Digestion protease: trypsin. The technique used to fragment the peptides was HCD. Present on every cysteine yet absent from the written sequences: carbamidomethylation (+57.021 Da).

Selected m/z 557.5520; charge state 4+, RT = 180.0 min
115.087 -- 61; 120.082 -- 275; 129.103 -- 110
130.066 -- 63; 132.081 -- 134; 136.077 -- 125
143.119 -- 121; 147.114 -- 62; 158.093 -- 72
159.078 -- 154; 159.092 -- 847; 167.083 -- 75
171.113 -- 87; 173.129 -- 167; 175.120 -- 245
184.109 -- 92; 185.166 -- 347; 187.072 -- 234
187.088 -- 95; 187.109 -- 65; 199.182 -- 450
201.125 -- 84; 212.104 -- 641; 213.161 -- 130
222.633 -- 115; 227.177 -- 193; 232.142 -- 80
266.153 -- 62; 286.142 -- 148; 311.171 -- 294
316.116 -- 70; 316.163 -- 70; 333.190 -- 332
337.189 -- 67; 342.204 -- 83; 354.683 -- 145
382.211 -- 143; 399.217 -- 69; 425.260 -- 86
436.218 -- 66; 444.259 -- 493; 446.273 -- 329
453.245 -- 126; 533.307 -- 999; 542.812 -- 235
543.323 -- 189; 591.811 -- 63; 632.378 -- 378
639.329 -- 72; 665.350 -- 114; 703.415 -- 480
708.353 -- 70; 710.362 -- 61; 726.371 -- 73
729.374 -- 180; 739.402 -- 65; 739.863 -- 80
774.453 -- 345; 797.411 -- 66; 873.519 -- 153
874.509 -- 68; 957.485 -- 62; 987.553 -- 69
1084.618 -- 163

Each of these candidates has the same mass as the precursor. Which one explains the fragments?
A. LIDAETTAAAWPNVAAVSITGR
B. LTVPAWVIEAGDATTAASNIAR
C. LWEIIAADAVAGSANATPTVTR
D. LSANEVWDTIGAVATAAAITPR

Answer A: LIDAETTAAAWPNVAAVSITGR. Series b and y, matched ions: 15 for A, 2 for B, 1 for C and 2 for D.

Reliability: 0.99
Peak identities: int. VA-CO at 143.119 | y1-NH3 at 158.093 | int. TG at 159.078 | immonium W at 159.092 | int. VA at 171.113 | int. SI-CO at 173.129 | y1 at 175.120 | int. PN-CO at 184.109 | int. DA at 187.072 | int. VS at 187.109 | a2 at 199.182 | int. SI at 201.125 | int. PN at 212.104 | b2 at 227.177 | y2 at 232.142 | int. PNV at 311.171 | int. DAE at 316.116 | y3-NH3 at 316.163 | y3 at 333.190 | b3 at 342.204 | int. PNVA at 382.211 | y4 at 446.273 | int. PNVAA at 453.245 | y5 at 533.307 | y11²⁺ at 542.812 | y6 at 632.378 | y7 at 703.415 | b7-H2O at 726.371 | y8 at 774.453 | b8-H2O at 797.411 | y9 at 873.519 | b10 at 957.485 | y10 at 987.553 | y11 at 1084.618